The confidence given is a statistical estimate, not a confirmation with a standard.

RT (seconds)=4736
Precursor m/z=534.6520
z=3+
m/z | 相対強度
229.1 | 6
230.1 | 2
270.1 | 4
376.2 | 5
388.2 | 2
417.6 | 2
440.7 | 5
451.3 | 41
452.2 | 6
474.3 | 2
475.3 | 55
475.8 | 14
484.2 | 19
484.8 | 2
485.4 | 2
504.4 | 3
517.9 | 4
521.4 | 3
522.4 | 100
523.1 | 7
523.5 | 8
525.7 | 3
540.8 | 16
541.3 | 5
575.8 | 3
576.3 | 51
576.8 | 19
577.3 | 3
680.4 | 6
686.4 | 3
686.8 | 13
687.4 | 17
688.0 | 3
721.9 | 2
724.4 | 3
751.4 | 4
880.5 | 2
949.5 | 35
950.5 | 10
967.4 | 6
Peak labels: y1 +K(tmtpro) 451.3 | y2 +A 522.4 | b3 +(tmtpro)-DFL 680.4 | b4 +A 751.4 | b4++ 376.2 | b5 +E 880.5 | b5++ 440.7 | b6 +S 967.4 | b6++ 484.2 | b7++ +I 540.8 | b8++ +A 576.3 | y2-H2O 504.4 | b6-H2O 949.5 | b6-H2O++ 475.3 | y1 13C 452.2 | b6-H2O 13C 950.5
Peptide: (tmtpro)-DFLAESIAK(tmtpro) 98%
Mods: a TMTpro tag on the N-terminus and a TMTpro tag on K9; Monoisotopic mass: 1600.9322 Da; Bond coverage: 6 of 8; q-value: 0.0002; From protein: 3-methylmercaptopropionyl-CoA ligase (DmdB) (KY5_3951c, A0A291QB85); Location: 501-509; Taxon: Streptomyces formicae; Measured neutral mass: 1600.934 Da

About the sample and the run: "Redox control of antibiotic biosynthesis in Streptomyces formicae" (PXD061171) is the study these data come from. The sample was prepared from Streptomyces formicae. Experimental condition: material: whole-cell biomass; medium: SFM agar; time: 5 days growth. The protease here was trypsin. Fragmentation was carried out by CID, with Orbitrap Eclipse as the instrument. Fragment tolerance: 0.5 m/z.